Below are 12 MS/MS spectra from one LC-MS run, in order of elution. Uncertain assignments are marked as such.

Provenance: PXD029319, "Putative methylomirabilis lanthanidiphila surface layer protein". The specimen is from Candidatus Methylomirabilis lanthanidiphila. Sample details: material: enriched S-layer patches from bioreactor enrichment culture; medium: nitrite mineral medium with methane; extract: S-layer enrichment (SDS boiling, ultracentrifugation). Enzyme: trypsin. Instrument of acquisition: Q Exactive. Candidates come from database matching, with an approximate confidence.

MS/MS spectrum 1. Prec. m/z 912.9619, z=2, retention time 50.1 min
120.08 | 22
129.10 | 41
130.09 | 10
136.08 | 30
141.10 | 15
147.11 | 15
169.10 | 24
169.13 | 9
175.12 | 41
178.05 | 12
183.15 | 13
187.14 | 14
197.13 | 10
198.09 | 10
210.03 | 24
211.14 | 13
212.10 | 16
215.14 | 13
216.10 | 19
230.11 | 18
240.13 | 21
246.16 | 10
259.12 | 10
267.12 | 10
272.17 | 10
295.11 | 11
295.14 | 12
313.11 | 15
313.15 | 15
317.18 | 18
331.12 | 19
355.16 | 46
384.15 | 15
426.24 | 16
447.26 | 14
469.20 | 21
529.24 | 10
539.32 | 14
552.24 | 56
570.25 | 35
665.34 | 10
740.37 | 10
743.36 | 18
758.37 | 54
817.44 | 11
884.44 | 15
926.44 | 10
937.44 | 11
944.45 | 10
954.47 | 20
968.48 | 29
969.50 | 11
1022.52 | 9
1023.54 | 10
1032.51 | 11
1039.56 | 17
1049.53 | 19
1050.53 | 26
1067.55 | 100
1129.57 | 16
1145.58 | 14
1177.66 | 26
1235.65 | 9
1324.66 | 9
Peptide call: LPNTLSGGGGNVPAADNTLG
Confidence: 0.90
Modified residues: none; Molecular formula: C76H125N23O29; Theoretical neutral mass: 1823.9014 Da
Explained peaks: 758.37 -> y8; 211.14 -> b2; 426.24 -> b4; 539.32 -> b5; 968.48 -> b11; 1067.55 -> b12; 1235.65 -> b14; 272.17 -> y3-18; 740.37 -> y8-18; 1049.53 -> b12-18; 1050.53 -> b12-17; 183.15 -> a2; 1039.56 -> a12; 240.13 -> int(PAA); 295.14 -> int(PNT-18); 313.11 -> int(DNT-18); 313.15 -> int(PNT); 331.12 -> int(DNT); 355.16 -> int(PAAD); 469.20 -> int(PAADN); 570.25 -> int(PAADNT)

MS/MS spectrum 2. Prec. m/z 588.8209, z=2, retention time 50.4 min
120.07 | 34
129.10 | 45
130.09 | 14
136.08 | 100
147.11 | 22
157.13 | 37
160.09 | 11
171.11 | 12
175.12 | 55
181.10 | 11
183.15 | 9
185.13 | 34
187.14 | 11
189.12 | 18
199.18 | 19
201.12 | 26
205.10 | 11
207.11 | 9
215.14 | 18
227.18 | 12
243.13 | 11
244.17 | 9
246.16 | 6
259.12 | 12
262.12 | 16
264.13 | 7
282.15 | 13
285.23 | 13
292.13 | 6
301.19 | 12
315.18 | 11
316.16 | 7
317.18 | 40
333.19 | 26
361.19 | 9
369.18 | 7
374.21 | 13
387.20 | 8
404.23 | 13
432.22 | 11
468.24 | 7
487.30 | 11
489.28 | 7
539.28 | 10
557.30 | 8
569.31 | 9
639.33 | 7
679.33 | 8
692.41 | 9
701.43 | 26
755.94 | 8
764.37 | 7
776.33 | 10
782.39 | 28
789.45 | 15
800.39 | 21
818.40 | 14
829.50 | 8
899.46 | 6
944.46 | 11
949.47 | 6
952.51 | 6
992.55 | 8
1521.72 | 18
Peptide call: FGGVAPTTSVALG
Confidence: 0.90
Modified residues: none; Molecular formula: C53H85N13O17; Theoretical neutral mass: 1175.6186 Da
Explained peaks: 189.12 -> y2; 205.10 -> b2; 262.12 -> b3; 361.19 -> b4; 432.22 -> b5; 818.40 -> b9; 171.11 -> y2-18; 800.39 -> b9-18; 899.46 -> b10-18; 333.19 -> a4; 404.23 -> a5

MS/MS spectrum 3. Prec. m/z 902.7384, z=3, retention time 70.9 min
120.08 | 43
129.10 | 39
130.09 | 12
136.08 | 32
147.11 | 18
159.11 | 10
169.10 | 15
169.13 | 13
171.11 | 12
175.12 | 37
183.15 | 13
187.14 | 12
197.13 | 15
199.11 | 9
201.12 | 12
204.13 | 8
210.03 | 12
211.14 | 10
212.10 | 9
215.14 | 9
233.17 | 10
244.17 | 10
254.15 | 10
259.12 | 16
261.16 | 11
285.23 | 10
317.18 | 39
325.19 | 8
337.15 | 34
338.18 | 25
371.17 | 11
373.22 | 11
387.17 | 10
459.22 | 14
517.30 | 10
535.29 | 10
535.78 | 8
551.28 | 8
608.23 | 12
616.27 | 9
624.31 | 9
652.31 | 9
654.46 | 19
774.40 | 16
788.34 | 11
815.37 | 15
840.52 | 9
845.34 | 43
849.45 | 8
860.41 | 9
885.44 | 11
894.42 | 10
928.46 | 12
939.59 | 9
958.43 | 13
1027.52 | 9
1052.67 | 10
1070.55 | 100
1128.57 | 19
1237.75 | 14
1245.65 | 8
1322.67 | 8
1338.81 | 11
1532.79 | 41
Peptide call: EAWM(ox)N(deam)GMPVINATSTQLGGDYDYR
Confidence: 0.45
Other candidates: EAWMNGM(ox)PVINATSTQLGGDYDYR selected as M+1 - 0.20; EAWM(ox)NGMPVINATSTQLGGDYDYR selected as M+1 - 0.15; EAWM(ox)NGMPVIN(deam)ATSTQLGGDYDYR - 0.05; another sequence or form - 0.15
Explained peaks under the best match: 175.12 -> y1; 338.18 -> y2; 616.27 -> y4; 788.34 -> y6; 845.34 -> y7; 958.43 -> y8; 387.17 -> b3; 136.08 -> imm Y

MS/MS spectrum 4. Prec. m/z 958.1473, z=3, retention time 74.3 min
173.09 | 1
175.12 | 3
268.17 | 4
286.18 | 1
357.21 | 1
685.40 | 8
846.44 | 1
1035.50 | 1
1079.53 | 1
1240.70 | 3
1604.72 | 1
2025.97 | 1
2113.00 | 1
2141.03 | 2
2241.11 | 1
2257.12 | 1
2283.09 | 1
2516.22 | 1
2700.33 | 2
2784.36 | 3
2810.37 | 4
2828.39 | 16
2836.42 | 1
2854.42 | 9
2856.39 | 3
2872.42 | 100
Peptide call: KVTADTDLTADDLMNLVEQFKEVVR plus a sodium ion in place of a proton (+21.982 Da), site not determined
Confidence: 0.40
Other candidates: another sequence or form - 0.60
Explained peaks: 175.12 -> y1; 2257.12 -> y19; 1604.72 -> b15

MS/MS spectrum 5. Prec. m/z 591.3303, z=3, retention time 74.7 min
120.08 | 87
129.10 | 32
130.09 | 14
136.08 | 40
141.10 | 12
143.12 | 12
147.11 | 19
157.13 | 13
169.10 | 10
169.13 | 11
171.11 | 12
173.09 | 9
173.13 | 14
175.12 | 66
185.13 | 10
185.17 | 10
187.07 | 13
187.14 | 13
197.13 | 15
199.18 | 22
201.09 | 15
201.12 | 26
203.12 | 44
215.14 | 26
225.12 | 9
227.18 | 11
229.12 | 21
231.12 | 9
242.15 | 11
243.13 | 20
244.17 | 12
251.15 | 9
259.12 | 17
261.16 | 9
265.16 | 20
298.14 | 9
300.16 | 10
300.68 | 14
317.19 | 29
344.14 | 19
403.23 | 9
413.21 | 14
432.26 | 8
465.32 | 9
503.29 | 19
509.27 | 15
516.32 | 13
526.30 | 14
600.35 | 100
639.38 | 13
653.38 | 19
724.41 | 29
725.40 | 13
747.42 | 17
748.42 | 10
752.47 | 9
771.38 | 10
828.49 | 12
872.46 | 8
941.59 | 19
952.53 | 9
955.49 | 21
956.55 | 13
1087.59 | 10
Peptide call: LQANVAIDSLFPAASVR
Confidence: 0.90
Modified residues: none; Molecular formula: C79H130N22O24; Theoretical neutral mass: 1770.9628 Da
Explained peaks: 175.12 -> y1; 432.26 -> y4; 503.29 -> y5; 600.35 -> y6; 300.68 -> y6^2; 747.42 -> y7; 242.15 -> b2; 526.30 -> b5; 225.12 -> b2-17; 509.27 -> b5-17; 300.16 -> int(AID); 413.21 -> int(QANV)

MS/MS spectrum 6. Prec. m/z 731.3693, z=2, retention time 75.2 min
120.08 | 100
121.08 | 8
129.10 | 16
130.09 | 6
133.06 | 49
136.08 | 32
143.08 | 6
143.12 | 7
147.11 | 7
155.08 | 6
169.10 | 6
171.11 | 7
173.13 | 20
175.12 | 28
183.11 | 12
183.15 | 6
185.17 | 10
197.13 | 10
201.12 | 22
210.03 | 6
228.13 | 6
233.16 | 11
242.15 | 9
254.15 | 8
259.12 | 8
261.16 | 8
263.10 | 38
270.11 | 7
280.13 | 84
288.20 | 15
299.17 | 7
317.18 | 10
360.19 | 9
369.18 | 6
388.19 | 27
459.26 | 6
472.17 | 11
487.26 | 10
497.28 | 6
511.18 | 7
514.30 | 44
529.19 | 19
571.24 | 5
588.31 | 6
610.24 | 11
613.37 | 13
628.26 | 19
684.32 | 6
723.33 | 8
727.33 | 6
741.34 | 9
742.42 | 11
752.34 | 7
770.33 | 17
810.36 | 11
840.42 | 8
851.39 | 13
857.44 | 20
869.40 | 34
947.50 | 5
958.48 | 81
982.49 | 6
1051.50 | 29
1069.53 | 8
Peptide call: AAVGPDSGDVISIFN
Confidence: 0.99
Modified residues: none; Molecular formula: C64H100N16O23; Theoretical neutral mass: 1460.7147 Da
Explained peaks: 133.06 -> y1; 280.13 -> y2; 143.08 -> b2; 242.15 -> b3; 299.17 -> b4; 770.33 -> b9; 869.40 -> b10; 982.49 -> b11; 1069.53 -> b12; 263.10 -> y2-17; 851.39 -> b10-18; 1051.50 -> b12-18; 228.13 -> int(AVG); 254.15 -> int(VGP); 270.11 -> int(GPD); 369.18 -> int(VGPD); 472.17 -> int(PDSGD); 571.24 -> int(PDSGDV)

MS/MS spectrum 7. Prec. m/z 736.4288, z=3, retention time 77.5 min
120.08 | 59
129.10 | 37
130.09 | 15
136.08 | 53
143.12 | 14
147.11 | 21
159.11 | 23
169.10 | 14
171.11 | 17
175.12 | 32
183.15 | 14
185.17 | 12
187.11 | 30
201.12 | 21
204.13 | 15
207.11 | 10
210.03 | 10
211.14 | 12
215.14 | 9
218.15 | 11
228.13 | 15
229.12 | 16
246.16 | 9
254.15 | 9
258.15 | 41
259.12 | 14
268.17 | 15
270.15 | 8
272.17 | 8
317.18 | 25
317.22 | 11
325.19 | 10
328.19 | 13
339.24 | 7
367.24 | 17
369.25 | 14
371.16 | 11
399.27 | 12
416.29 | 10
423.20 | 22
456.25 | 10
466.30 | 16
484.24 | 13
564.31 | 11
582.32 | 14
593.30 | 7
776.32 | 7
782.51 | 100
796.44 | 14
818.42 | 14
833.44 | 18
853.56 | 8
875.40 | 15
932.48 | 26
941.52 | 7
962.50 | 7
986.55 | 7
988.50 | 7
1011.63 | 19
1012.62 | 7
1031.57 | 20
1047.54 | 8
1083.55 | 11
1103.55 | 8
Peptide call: SVALGTALPTDGIGTAPGLVVIGK
Confidence: 0.90
Modified residues: none; Molecular formula: C99H171N25O31; Theoretical neutral mass: 2206.2573 Da
Explained peaks: 147.11 -> y1; 204.13 -> y2; 317.22 -> y3; 159.11 -> y3^2; 416.29 -> y4; 782.51 -> y8; 853.56 -> y9; 1011.63 -> y11; 187.11 -> b2; 258.15 -> b3; 129.10 -> y1-18; 130.09 -> y1-17; 169.10 -> b2-18; 582.32 -> b7-18; 228.13 -> int(GIG); 268.17 -> int(PGL); 270.15 -> int(TAP); 367.24 -> int(PGLV); 369.25 -> int(GLVV); 371.16 -> int(PTDG); 466.30 -> int(PGLVV); 484.24 -> int(PTDGI)

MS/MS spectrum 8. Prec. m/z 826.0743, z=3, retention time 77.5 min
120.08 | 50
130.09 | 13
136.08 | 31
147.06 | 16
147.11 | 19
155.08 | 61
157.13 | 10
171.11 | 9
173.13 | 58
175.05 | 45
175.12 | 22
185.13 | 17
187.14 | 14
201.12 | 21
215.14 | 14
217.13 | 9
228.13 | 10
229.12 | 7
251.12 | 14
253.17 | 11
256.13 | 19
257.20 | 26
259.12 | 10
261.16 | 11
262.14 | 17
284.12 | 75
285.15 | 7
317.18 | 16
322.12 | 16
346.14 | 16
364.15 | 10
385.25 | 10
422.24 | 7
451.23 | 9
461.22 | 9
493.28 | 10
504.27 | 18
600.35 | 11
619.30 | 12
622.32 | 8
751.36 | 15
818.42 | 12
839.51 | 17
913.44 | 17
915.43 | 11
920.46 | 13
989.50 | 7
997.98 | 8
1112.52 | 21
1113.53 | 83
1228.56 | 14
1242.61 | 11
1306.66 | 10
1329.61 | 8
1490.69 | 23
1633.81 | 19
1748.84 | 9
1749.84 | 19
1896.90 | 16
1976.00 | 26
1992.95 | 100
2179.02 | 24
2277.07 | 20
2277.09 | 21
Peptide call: SLPGEPFNGRDWSLTTVDLEN(deam)K
Confidence: 0.90
Modified residues: deamidation on N21; Molecular formula: C109H166N28O38; Theoretical neutral mass: 2475.1918 Da
Explained peaks: 147.11 -> y1; 262.14 -> y2; 504.27 -> y4; 619.30 -> y5; 920.46 -> y8; 1306.66 -> y11; 1748.84 -> y15; 1992.95 -> y17; 2179.02 -> y19; 201.12 -> b2; 130.09 -> y1-17; 173.13 -> a2; 284.12 -> int(PGE)

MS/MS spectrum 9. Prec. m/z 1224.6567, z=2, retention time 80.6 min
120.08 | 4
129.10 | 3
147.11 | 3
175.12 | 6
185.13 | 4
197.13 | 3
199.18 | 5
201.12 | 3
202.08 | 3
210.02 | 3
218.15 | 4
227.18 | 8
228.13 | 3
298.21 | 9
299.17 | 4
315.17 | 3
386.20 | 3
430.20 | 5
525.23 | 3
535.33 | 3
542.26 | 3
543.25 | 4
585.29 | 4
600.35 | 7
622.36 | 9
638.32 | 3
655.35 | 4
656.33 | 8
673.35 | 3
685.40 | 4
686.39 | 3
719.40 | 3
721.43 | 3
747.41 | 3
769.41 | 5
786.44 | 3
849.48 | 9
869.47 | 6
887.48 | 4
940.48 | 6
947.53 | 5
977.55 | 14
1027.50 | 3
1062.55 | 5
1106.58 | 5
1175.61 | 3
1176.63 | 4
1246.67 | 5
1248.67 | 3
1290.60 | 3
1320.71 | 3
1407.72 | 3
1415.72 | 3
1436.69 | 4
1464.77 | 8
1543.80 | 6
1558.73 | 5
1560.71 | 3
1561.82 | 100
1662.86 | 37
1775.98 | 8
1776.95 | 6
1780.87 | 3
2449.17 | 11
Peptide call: ALNSSSLLTPGSTLEGAGAVSGFLAK
Confidence: 0.99
Modified residues: none; Molecular formula: C107H178N28O37; Theoretical neutral mass: 2447.2908 Da
Explained peaks: 147.11 -> y1; 218.15 -> y2; 535.33 -> y5; 622.36 -> y6; 721.43 -> y7; 849.48 -> y9; 977.55 -> y11; 1106.58 -> y12; 1320.71 -> y14; 1464.77 -> y16; 1561.82 -> y17; 1662.86 -> y18; 1775.98 -> y19; 185.13 -> b2; 299.17 -> b3; 386.20 -> b4; 673.35 -> b7; 786.44 -> b8; 887.48 -> b9; 129.10 -> y1-18; 201.12 -> y2-17; 1543.80 -> y17-18; 542.26 -> b6-18; 543.25 -> b6-17; 655.35 -> b7-18; 656.33 -> b7-17; 769.41 -> b8-17; 869.47 -> b9-18; 199.18 -> int(LL-28); 202.08 -> int(NS); 227.18 -> int(LL); 228.13 -> int(LN); 315.17 -> int(LNS); 585.29 -> int(PGSTLE); 120.08 -> imm F

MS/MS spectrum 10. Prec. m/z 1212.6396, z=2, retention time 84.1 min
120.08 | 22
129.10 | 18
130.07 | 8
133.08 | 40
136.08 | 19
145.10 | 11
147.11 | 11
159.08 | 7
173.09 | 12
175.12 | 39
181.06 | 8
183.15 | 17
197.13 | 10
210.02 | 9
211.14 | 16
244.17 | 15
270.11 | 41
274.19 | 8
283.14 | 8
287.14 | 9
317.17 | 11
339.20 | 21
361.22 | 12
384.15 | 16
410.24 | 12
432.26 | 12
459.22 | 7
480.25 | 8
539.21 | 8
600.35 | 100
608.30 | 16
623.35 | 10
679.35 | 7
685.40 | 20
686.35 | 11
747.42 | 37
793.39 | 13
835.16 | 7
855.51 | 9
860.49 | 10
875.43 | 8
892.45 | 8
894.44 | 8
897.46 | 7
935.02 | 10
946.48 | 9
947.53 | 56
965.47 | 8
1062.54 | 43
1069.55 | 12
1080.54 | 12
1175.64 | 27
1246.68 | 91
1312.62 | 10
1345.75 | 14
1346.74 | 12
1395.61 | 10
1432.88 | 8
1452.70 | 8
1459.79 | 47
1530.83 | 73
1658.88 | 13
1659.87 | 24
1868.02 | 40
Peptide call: TANPGDPLQANVAIDSLFPAASVR
Confidence: 0.99
Modified residues: none; Molecular formula: C106H170N30O35; Theoretical neutral mass: 2423.2445 Da
Explained peaks: 175.12 -> y1; 274.19 -> y2; 361.22 -> y3; 432.26 -> y4; 600.35 -> y6; 747.42 -> y7; 860.49 -> y8; 947.53 -> y9; 1175.64 -> y11; 1246.68 -> y12; 1345.75 -> y13; 1459.79 -> y14; 1530.83 -> y15; 1658.88 -> y16; 935.02 -> y18^2; 1069.55 -> y21^2; 173.09 -> b2; 287.14 -> b3; 894.44 -> b9; 965.47 -> b10; 270.11 -> b3-17; 539.21 -> b6-17; 145.10 -> a2; 159.08 -> int(AS); 183.15 -> int(PL-28); 211.14 -> int(PL); 283.14 -> int(ANP); 339.20 -> int(PLQ); 384.15 -> int(NPGD); 410.24 -> int(PLQA); 480.25 -> int(PGDPL); 608.30 -> int(PGDPLQ); 623.35 -> int(PLQANV); 120.08 -> imm F; 1659.87 -> y16 M+1

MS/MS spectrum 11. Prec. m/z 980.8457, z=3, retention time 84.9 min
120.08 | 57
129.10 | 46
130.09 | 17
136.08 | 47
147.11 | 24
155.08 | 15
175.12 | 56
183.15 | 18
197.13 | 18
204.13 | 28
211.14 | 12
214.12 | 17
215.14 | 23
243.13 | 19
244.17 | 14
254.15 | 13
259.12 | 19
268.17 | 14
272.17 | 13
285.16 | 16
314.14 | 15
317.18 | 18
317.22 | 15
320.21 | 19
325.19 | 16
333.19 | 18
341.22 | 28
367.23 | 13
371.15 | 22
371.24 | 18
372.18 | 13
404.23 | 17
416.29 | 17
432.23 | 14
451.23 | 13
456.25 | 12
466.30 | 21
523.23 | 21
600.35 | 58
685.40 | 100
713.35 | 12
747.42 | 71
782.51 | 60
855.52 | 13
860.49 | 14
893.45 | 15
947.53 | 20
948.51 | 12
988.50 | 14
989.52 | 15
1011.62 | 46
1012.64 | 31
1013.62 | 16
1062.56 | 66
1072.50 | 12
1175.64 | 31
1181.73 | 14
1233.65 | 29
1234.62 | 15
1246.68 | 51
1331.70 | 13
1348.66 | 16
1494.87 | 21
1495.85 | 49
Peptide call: GVSATTTANPGDPLQANVAIDSLFPAASVR
Confidence: 0.90
Modified residues: none; Molecular formula: C127H206N36O44; Theoretical neutral mass: 2939.4989 Da
Explained peaks: 175.12 -> y1; 600.35 -> y6; 747.42 -> y7; 947.53 -> y9; 1062.56 -> y10; 1175.64 -> y11; 1246.68 -> y12; 1072.50 -> b12; 129.10 -> a2; 285.16 -> int(ANV)

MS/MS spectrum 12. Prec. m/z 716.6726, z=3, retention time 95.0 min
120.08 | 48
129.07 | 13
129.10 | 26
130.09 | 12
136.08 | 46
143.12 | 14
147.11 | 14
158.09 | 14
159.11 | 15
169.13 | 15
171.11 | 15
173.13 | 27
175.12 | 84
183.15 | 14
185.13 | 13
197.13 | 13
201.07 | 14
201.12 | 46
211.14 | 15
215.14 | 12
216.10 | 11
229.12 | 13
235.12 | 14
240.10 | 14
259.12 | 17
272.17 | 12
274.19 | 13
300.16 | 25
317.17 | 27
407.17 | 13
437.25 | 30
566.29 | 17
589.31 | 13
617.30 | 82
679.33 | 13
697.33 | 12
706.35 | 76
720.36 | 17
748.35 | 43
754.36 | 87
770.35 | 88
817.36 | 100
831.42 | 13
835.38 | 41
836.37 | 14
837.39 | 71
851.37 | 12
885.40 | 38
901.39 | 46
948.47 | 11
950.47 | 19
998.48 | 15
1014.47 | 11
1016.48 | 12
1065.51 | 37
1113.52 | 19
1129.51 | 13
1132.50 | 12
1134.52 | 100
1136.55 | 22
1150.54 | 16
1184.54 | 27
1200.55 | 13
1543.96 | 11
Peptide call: HPS(fo)GPLMSIADLM(ox)GMEYVR
Confidence: 0.70
Other candidates: (fo)-HPSGPLMSIADLM(ox)GMEYVR - 0.10; HPS(fo)GPLMSIADLMGM(ox)EYVR - 0.05; another sequence or form - 0.15
Positional isomers that this scan does not fully resolve.
Explained peaks under the best match: 175.12 -> y1; 274.19 -> y2; 437.25 -> y3; 566.29 -> y4; 697.33 -> y5; 754.36 -> y6; 901.39 -> y7; 1014.47 -> y8; 1129.51 -> y9; 1200.55 -> y10; 235.12 -> b2; 407.17 -> b4; 617.30 -> b6; 748.35 -> b7; 835.38 -> b8; 948.47 -> b9; 1134.52 -> b11; 158.09 -> y1-17; 679.33 -> y5-18; 837.39 -> y7-64; 1065.51 -> y9-64; 300.16 -> b6-18^2; 817.36 -> b8-18; 589.31 -> a6; 720.36 -> a7; 173.13 -> int(SI-28); 183.15 -> int(PL-28); 185.13 -> int(IA); 201.12 -> int(SI); 211.14 -> int(PL); 229.12 -> int(DL); 136.08 -> imm Y